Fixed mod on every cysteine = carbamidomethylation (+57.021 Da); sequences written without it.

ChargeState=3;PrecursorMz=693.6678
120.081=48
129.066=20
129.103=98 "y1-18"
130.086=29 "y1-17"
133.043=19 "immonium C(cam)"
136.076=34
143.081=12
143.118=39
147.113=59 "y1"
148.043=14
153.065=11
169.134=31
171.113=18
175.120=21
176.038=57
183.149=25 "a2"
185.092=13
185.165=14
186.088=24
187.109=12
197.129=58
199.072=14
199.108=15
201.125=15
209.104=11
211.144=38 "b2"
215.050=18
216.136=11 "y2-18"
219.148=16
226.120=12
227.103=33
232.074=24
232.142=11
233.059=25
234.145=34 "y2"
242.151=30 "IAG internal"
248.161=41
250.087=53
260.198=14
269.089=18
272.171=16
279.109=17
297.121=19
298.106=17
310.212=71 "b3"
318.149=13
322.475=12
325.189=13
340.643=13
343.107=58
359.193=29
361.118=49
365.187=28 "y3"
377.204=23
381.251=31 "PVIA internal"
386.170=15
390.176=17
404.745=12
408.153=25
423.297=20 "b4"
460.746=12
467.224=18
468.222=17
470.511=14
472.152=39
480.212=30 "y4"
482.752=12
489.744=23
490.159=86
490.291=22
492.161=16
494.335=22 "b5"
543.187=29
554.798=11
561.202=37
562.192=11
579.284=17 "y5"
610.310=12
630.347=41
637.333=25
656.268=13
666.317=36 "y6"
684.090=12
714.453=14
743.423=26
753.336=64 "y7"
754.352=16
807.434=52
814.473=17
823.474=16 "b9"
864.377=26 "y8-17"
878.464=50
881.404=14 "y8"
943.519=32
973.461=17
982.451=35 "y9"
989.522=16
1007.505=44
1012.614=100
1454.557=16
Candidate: IPVIAGTGNNCTQSSVDMSK
Estimated probability: 99%
Alternatives: none found
Molecular formula: C84H143N25O32S2
Theoretical neutral mass: 2077.9772 Da
Intensity explained: 28%

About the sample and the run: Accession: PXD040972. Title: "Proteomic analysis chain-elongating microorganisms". The proteins underwent trypsin digestion. Note that the data were acquired on Q Exactive with HCD fragmentation.